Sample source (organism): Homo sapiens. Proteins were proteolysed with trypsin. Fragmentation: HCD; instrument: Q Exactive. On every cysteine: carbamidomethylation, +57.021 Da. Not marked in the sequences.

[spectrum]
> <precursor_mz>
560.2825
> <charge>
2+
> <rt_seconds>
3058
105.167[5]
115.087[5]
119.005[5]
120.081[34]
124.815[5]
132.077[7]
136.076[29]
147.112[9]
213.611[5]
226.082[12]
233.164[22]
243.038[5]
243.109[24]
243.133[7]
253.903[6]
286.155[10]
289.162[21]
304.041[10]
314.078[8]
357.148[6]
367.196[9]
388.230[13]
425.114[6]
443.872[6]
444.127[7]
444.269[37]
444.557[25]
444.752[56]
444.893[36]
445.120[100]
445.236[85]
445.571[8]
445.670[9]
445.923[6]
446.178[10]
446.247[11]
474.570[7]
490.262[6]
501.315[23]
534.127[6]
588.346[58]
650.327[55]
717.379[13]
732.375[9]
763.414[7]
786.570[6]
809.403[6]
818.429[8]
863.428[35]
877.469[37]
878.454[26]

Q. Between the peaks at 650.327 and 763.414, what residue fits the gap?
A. A gap of 113.087 fits leucine or isoleucine (L/I), residue mass 113.084.

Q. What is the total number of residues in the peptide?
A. It has 9 residues.

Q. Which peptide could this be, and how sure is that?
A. NQNLPWGYK
Certainty: 98%

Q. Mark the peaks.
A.
- imm Y, 136.08
- y1, 147.11
- b2-NH3, 226.08
- b2, 243.11
- b3, 357.15
- y3, 367.20
- y5, 650.33
- y6, 763.41
- y7, 877.47

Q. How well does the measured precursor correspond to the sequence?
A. A theoretical m/z of 560.2827 puts the error at -0.4 ppm.

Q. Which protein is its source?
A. Alpha-2-HS-glycoprotein (AHSG, P02765), residues 49 to 57.